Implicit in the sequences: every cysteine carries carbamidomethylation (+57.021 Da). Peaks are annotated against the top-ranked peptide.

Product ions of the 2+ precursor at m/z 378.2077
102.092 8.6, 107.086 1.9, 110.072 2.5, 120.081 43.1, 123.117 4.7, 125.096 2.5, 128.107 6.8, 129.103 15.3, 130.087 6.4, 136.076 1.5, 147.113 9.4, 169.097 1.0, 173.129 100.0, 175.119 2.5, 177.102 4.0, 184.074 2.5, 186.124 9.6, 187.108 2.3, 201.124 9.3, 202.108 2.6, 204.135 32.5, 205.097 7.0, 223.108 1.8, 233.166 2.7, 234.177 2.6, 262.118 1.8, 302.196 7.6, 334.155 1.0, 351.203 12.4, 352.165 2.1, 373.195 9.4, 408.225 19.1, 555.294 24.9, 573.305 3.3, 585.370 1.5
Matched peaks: y1 = 147.113, y2 = 204.135, y3 = 351.203, y4 = 408.225, y5 = 555.294, b2 = 201.124, y1-18 = 129.103, y1-17 = 130.087, y2-18 = 186.124, y2-17 = 187.108, a2 = 173.129, internal-FG-28 = 177.102, internal-FG = 205.097, internal-GFG = 262.118, internal-FGF = 352.165, Imm-F = 120.081
Best candidate: SLFGFGK
Confidence: very high
Elemental formula: C37H54N8O9; Theoretical neutral mass: 754.4014 Da; Precursor mass error: -0.7 ppm; Cleavages seen: 5 of 6; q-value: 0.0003; From protein: Uncharacterized protein (NCU04227, Q1K6U6); Protein positions: 53-59; Organism: Neurospora crassa; Residues whose order the peaks leave open: S1-L2

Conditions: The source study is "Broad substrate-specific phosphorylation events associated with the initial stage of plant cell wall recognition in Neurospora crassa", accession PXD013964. Taxon: Neurospora crassa. Sample details: strain: FGSC 2489; genotype: wild type; medium: Vogel's salts, pre-grown on 2% sucrose; treatment: D-galacturonic acid + L-rhamnose; dose: 1 mM each; time: 2 minute. Digestion enzyme: trypsin. Note that the instrument was Q Exactive.